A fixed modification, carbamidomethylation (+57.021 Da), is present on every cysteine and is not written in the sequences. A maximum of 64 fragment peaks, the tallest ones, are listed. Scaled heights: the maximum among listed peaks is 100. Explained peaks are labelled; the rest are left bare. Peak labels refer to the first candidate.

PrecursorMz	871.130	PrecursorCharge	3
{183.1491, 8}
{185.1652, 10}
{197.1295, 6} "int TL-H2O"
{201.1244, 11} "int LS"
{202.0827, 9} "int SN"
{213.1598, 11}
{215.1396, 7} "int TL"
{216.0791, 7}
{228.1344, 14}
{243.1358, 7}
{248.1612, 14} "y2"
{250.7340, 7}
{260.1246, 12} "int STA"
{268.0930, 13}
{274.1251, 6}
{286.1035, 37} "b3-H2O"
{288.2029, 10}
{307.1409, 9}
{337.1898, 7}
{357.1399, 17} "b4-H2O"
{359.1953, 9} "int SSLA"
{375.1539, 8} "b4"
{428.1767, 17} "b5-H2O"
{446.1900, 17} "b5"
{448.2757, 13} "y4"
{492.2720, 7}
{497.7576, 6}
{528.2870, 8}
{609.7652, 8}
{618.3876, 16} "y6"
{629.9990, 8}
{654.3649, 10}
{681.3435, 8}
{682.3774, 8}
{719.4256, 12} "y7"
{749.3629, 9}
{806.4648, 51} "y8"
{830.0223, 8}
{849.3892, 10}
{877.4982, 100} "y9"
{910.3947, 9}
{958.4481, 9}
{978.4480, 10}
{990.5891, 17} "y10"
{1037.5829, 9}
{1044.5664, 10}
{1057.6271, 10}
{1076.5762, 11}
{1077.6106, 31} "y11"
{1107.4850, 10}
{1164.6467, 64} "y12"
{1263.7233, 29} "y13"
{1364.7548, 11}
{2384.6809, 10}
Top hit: DSTAASRATTLSNAVSSLASTGLSLTK at M+1
Est. probability: 0.85
Calculated monoisotopic mass: 2609.3508 Da
Share of listed intensity explained: 62%
Bond coverage: 12 of 26
Protein match: Phosphatidylinositol-binding clathrin assembly protein (PICALM, Q13492)
Species: Homo sapiens
Observed mass: 2610.368 Da (M+1 peak)

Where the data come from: The sample originates from Homo sapiens. Sample details: material: colon mucosa biopsy (sigmoid); clinical group: healthy control; method: nanoLC C18, Q Exactive Plus, positive DDA, label-free. Enzymatic digestion was performed using trypsin. For these spectra the fragmentation method was HCD.